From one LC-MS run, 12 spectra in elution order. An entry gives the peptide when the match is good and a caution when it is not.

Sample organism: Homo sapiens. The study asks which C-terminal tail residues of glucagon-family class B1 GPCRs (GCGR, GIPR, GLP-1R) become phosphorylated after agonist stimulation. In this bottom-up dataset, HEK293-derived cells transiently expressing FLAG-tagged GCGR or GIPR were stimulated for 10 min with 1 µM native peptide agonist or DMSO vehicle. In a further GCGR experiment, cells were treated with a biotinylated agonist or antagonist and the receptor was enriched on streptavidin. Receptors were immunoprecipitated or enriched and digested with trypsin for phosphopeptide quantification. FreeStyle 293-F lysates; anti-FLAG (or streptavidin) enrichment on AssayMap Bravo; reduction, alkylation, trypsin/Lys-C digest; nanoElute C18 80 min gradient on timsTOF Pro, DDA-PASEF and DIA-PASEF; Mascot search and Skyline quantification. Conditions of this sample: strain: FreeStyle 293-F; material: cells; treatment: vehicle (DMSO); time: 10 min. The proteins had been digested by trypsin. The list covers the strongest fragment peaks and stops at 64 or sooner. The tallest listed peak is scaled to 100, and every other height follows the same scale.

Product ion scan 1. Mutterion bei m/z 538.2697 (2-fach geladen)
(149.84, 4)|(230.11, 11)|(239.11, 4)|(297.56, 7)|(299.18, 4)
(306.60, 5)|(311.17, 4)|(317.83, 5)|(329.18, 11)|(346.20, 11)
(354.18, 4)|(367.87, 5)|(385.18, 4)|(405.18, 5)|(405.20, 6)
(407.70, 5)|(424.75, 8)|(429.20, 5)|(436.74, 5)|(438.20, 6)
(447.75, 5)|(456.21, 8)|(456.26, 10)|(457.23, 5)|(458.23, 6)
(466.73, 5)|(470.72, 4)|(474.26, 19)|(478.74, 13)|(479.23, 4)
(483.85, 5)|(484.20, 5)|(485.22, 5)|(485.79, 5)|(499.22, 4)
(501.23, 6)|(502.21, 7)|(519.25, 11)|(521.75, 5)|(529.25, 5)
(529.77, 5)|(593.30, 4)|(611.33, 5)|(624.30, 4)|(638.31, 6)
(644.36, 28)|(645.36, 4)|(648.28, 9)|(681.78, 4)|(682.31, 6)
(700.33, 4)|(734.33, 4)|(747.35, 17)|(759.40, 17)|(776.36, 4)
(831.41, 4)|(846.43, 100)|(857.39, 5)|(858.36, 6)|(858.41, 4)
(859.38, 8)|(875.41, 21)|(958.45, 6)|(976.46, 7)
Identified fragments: {"230.11": "b2+", "329.18": "y3-NH3+", "346.20": "y3+", "457.23": "y4-NH3+", "474.26": "y4+", "478.74": "y9-H2O++", "479.23": "y9-NH3++", "529.25": "precursor-H2O++", "644.36": "y6+", "759.40": "y7+", "846.43": "y8+", "858.41": "b8+"}
Interpretation: TQSDGIQQAK
Probability: 99%
Theoretical neutral mass: 1074.5306 Da
Bond coverage: 6 of 9
Species: Homo sapiens
Order taken from the database: T1-Q2, G5-I6, A9-K10

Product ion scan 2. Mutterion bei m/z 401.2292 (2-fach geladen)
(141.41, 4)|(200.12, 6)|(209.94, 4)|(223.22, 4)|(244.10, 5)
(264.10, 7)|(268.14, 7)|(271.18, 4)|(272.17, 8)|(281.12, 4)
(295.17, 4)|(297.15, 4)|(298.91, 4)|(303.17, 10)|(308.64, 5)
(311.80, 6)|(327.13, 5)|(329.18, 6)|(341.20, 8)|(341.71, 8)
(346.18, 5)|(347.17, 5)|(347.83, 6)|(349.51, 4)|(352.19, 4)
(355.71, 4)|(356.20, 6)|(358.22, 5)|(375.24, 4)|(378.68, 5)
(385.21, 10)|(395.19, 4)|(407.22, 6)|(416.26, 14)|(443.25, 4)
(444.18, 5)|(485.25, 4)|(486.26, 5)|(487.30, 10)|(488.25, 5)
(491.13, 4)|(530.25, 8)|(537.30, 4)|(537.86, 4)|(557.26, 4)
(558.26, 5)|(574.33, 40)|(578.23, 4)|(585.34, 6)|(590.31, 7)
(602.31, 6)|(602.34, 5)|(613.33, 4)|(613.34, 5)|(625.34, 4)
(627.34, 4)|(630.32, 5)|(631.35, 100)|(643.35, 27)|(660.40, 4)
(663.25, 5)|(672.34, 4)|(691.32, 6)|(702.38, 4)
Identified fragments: {"297.15": "b3-H2O+", "303.17": "y2+", "329.18": "GSAI internal", "416.26": "y3+", "487.30": "y4+", "574.33": "y5+", "613.34": "y6-H2O+", "627.34": "b6+", "631.35": "y6+"}
Interpretation: (+57.02)-IGSAIQR
Probability: 85%
Theoretical neutral mass: 800.4505 Da
Bond coverage: 6 of 6
Species: Homo sapiens
Order taken from the database: none

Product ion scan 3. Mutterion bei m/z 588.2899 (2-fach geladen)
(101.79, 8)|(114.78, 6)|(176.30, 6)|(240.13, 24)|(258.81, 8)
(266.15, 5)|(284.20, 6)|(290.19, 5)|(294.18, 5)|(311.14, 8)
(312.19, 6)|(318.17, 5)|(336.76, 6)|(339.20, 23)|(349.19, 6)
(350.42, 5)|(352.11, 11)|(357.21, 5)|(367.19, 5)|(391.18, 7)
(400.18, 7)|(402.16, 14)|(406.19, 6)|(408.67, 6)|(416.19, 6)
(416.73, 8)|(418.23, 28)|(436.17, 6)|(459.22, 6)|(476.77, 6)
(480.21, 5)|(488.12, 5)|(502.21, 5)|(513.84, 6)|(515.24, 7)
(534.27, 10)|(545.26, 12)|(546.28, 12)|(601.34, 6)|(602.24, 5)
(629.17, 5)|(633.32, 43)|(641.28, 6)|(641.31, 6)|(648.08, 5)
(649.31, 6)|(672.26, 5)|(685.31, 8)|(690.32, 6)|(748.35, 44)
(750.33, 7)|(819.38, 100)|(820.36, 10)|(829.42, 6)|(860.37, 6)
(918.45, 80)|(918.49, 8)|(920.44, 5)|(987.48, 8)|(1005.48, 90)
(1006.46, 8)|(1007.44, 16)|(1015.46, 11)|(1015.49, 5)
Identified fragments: {"240.13": "b2-H2O+", "339.20": "b3-H2O+", "357.21": "b3+", "400.18": "QAEA internal", "402.16": "ADSQ internal", "418.23": "y4+", "546.28": "y5+", "633.32": "y6+", "748.35": "y7+", "819.38": "y8+", "918.45": "y9+", "987.48": "y10-H2O+", "1005.48": "y10+"}
Interpretation: (+57.02)-LSVADSQAEAK
Probability: 80%

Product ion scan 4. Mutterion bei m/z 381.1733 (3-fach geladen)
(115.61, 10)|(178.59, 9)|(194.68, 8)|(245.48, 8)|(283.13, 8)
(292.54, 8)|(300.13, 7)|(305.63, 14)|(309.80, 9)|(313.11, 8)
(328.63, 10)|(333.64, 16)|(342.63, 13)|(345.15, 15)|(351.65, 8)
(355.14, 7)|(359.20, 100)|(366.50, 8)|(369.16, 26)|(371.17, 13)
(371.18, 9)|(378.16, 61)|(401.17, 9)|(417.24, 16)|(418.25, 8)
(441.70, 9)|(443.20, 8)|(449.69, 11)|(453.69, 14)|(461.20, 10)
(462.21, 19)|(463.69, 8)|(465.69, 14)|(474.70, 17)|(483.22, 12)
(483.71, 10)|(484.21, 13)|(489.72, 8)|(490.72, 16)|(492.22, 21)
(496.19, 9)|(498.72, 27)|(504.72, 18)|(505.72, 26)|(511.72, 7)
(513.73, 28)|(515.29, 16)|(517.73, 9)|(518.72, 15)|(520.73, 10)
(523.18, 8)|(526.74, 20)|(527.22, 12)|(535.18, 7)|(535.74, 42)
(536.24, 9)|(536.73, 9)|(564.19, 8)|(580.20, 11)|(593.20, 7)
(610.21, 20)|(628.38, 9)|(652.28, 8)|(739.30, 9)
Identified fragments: {"359.20": "y3+", "441.70": "y8++", "483.22": "y9-H2O++", "483.71": "y9-NH3++", "492.22": "y9++", "515.29": "y5+", "526.74": "y10-H2O++", "527.22": "y10-NH3++", "535.74": "y10++"}
Interpretation: ASTLESGVPSR plus a calcium ion in place of two protons (+37.947 Da), site not determined
Probability: 90%

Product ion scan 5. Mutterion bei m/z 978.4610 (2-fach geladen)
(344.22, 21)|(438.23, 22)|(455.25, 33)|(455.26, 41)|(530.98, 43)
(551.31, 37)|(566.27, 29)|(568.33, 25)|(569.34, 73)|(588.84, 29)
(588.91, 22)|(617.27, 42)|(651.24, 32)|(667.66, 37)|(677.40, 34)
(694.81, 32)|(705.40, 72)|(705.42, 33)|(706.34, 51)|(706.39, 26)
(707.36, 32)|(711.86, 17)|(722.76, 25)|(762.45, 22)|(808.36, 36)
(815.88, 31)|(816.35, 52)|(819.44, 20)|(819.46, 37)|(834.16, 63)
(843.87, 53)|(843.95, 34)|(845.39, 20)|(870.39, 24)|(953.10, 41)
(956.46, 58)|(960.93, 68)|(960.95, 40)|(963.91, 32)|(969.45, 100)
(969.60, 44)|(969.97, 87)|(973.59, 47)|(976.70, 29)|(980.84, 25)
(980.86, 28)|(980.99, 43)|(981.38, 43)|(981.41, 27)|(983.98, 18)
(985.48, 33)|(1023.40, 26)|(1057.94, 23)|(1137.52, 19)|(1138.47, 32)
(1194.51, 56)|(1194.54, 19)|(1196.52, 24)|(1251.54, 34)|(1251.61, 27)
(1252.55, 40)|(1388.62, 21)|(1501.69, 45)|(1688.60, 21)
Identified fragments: {"438.23": "b4-NH3+", "455.26": "b4+", "551.31": "b5-NH3+", "617.27": "y13-H2O++", "694.81": "y14++", "705.40": "b6+", "706.34": "y7+", "819.44": "b8+", "843.87": "y17++", "969.45": "precursor-H2O++", "969.97": "precursor-NH3++", "1023.40": "y10-NH3+", "1137.52": "y11+", "1194.51": "y12+", "1251.54": "y13+", "1252.55": "y13+ 13C", "1388.62": "y14+", "1501.69": "y15+"}
Interpretation: (+57.02)-VLGQLHGGPSSC(+57.02)SATGTNR
Probability: 30%

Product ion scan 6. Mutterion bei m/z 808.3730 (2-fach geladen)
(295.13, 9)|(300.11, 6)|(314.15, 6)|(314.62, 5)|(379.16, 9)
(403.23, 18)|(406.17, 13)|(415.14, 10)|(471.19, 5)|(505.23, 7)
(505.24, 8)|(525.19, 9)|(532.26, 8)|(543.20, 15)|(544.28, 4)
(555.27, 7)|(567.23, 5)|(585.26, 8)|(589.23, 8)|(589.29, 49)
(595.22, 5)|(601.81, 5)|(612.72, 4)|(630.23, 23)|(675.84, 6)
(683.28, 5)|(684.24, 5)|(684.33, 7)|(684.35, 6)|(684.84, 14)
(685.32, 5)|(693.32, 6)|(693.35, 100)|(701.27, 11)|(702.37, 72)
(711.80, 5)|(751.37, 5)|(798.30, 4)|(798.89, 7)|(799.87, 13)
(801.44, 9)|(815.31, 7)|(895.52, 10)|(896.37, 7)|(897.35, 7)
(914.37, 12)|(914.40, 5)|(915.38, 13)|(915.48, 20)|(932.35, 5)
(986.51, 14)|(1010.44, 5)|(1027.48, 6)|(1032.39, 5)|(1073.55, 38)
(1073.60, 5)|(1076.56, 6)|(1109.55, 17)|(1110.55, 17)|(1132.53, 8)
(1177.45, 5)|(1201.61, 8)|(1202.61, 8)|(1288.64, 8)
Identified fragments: {"300.11": "a3+", "403.23": "y3+", "415.14": "b4+", "525.19": "b5-H2O+", "532.26": "y4+", "543.20": "b5+", "585.26": "PSQSAN internal", "589.29": "y5+", "630.23": "b6+", "684.24": "b7-NH3+", "684.35": "y13-H2O++", "684.84": "y13-NH3++", "693.35": "y13++", "701.27": "b7+", "702.37": "y6+", "798.30": "b8-NH3+", "799.87": "precursor-NH3++", "801.44": "y7+", "815.31": "b8+", "896.37": "b9-H2O+", "897.35": "b9-NH3+", "914.40": "b9+", "915.48": "y8+", "986.51": "y9+", "1010.44": "b10-NH3+", "1027.48": "b10+", "1073.55": "y10+", "1201.61": "y11+", "1202.61": "y11+ 13C", "1288.64": "y12+"}
Interpretation: DDPSQSANVLGEAQK(+57.02)
Probability: 25%
Other contenders: DDPSQSANVLGE(+57.02)AQK, probability 20%
These differ only in where the modification sits.

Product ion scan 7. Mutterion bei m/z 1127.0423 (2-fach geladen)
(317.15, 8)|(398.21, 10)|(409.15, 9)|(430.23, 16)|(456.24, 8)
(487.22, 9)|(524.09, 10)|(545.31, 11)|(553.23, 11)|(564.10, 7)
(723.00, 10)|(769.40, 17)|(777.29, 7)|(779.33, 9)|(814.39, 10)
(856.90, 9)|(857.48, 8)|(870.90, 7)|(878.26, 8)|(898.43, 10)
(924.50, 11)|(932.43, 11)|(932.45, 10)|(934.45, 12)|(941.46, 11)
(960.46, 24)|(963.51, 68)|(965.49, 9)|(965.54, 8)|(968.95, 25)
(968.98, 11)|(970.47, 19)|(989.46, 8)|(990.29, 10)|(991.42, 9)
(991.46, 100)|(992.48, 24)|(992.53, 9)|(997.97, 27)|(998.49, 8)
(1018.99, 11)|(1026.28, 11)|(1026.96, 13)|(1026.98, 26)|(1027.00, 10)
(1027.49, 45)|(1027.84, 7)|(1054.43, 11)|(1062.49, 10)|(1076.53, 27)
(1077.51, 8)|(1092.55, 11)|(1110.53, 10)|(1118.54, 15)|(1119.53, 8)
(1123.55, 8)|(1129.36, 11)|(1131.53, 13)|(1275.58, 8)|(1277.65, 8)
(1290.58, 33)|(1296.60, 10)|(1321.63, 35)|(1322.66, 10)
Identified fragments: {"317.15": "y4+", "430.23": "y5+", "456.24": "b5+", "769.40": "y8+", "932.45": "b9+", "934.45": "y18-NH3++", "960.46": "b18-NH3++", "963.51": "y10+", "968.98": "b18++", "991.46": "y19++", "1026.98": "y20++", "1027.49": "y20++ 13C", "1076.53": "y21++", "1118.54": "precursor-NH3++", "1123.55": "y11+", "1290.58": "b12+", "1321.63": "y13+"}
Interpretation: TVAPSTC(+57.02)SKPTC(+57.02)PPPELLGGPS
Probability: 90%
Theoretical neutral mass: 2252.0817 Da
Bond coverage: 10 of 21
Order taken from the database: P4-S5, T6-K9, P10-T11, P15-L17, G19-S22

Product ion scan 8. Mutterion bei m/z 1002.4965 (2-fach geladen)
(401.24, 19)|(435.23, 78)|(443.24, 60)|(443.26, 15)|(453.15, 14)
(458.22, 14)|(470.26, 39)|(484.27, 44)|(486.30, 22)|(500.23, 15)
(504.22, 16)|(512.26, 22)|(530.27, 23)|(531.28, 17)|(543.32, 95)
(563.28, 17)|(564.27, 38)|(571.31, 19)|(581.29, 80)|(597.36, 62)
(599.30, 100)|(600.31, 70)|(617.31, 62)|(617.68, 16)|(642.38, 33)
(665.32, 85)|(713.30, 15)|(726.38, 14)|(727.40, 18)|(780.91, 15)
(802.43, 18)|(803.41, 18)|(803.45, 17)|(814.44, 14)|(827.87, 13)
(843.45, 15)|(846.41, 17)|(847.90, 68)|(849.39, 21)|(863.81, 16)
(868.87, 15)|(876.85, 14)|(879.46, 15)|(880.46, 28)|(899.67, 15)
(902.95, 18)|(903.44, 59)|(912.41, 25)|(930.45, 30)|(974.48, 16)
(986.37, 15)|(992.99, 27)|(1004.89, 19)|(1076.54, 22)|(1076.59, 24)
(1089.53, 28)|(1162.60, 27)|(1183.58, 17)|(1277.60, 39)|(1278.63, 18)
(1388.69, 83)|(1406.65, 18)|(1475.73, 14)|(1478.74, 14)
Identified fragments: {"484.27": "b4+", "486.30": "y4+", "500.23": "QEIE internal", "543.32": "y5+", "597.36": "b5+", "642.38": "y6+", "802.43": "y7+", "992.99": "precursor-H2O++", "1089.53": "y10+", "1183.58": "b11-H2O+", "1277.60": "y12+", "1406.65": "y13+"}
Interpretation: ILQEIESTDTAC(+57.02)VGPTLR selected as M+1
Probability: 85%
Theoretical neutral mass: 2002.0041 Da
Bond coverage: 8 of 17
Species: Homo sapiens
Order taken from the database: I1-E4, S7-T8, D9-A11, P15-R18

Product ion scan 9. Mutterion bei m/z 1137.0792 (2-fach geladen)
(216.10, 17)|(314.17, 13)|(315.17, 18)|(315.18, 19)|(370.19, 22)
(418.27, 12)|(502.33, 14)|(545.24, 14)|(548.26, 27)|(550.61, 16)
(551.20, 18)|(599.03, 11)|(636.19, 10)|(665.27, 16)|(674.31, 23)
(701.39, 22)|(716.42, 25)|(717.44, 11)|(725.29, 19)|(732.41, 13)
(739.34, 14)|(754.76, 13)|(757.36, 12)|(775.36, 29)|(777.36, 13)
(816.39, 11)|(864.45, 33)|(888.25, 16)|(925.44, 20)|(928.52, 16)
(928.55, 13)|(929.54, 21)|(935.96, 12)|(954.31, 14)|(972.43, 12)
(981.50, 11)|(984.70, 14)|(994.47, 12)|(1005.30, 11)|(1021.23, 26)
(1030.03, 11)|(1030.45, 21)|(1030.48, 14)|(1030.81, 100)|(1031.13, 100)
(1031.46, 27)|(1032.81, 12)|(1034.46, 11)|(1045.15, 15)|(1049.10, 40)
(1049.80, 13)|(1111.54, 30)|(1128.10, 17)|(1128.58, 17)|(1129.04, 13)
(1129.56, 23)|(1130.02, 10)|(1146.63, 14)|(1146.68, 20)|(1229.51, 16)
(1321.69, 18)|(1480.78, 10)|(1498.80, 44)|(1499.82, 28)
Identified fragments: none
Interpretation: unidentified

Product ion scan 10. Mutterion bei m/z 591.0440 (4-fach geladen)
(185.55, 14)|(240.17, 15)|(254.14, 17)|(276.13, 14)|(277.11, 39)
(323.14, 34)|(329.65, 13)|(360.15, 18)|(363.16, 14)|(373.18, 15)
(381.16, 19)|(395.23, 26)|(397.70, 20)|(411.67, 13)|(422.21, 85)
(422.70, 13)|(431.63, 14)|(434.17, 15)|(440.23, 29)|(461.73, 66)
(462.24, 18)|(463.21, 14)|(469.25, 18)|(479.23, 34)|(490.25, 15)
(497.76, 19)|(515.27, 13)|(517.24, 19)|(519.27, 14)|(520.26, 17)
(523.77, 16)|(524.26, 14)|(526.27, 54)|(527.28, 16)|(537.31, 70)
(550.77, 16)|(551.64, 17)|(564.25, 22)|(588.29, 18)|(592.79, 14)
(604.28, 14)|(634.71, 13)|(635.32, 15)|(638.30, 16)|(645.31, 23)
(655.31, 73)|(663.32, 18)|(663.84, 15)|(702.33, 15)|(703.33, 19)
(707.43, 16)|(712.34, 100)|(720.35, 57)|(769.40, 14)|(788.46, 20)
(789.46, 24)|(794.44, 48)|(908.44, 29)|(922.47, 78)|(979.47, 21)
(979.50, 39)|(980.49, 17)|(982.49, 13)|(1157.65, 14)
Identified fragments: {"276.13": "FQ internal", "323.14": "b3+", "422.21": "b4+", "461.73": "y9++", "462.24": "QHVP internal", "469.25": "y4+", "490.25": "y10++", "519.27": "b5+", "520.26": "PFQF internal", "526.27": "y5+", "638.30": "y6-NH3+", "645.31": "b7-H2O+", "655.31": "y6+", "663.32": "b7+", "663.84": "y13++", "712.34": "y7+", "720.35": "b14++", "922.47": "y9+", "979.50": "y10+"}
Interpretation: GQHVPGSPFQFTVGPLGEGGAH(+57.02)K
Probability: 35%

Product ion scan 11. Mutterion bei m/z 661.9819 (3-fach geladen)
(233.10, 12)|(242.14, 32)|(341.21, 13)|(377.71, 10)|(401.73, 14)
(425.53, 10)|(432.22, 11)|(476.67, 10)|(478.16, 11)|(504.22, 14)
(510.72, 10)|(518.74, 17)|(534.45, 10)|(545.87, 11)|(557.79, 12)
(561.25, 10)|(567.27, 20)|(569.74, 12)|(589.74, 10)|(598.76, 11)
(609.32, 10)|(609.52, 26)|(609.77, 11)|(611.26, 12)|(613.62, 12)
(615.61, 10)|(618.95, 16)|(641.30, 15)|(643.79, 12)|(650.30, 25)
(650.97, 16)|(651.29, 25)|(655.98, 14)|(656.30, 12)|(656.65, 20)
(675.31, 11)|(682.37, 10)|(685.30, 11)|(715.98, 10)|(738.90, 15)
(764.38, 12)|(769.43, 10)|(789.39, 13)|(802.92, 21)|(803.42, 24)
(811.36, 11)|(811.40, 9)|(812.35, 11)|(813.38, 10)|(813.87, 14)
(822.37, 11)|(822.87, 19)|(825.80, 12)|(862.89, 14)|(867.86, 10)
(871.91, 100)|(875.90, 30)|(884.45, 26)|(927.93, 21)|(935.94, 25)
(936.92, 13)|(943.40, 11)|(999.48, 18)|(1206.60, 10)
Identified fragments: {"341.21": "b3+", "651.29": "y6+", "655.98": "precursor-H2O+++", "656.30": "precursor-NH3+++", "764.38": "y7+", "813.38": "y15-H2O++", "813.87": "y15-NH3++", "822.37": "y15++", "822.87": "y15++ 13C", "862.89": "y16-H2O++", "871.91": "y16++", "935.94": "y17++"}
Interpretation: LQVELDNVTGLLSQSDSK with a calcium ion in place of two protons (+37.947 Da); the site is not settled
Probability: 40%

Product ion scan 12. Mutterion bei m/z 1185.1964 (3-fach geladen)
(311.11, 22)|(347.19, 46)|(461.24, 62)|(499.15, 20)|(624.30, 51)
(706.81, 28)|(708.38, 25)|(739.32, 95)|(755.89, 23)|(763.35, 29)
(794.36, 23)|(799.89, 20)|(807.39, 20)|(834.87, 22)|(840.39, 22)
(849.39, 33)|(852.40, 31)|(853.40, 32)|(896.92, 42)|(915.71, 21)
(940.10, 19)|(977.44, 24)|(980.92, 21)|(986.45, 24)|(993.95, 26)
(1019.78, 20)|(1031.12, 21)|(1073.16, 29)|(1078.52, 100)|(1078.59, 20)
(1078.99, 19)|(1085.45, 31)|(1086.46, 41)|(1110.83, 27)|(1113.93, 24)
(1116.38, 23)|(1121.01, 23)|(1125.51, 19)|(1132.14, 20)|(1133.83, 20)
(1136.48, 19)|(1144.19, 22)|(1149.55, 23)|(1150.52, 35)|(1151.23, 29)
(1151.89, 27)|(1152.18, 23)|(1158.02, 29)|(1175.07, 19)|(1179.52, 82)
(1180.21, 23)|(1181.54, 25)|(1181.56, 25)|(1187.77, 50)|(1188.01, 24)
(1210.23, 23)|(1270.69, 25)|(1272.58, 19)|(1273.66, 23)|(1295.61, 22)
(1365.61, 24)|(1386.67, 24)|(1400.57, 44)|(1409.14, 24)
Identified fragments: {"347.19": "y3+", "461.24": "y4+", "624.30": "y5+", "706.81": "b12++", "739.32": "y6+", "763.35": "b13++", "840.39": "b15-H2O++", "849.39": "b15++", "852.40": "y7+", "853.40": "y7+ 13C", "896.92": "b16-H2O++", "977.44": "b17-NH3++", "1125.51": "y10+", "1158.02": "b20++", "1179.52": "precursor-NH3+++", "1272.58": "b22++"}
Interpretation: PVNC(+57.02)HQYDGLVELATIC(+57.02)ALC(+57.02)NDSALDYNEAK
Probability: 90%
Theoretical neutral mass: 3552.5960 Da
Bond coverage: 11 of 30
Species: Homo sapiens
Order taken from the database: P1-E12, A14-T15, I16-C20, S23-A24, E29-K31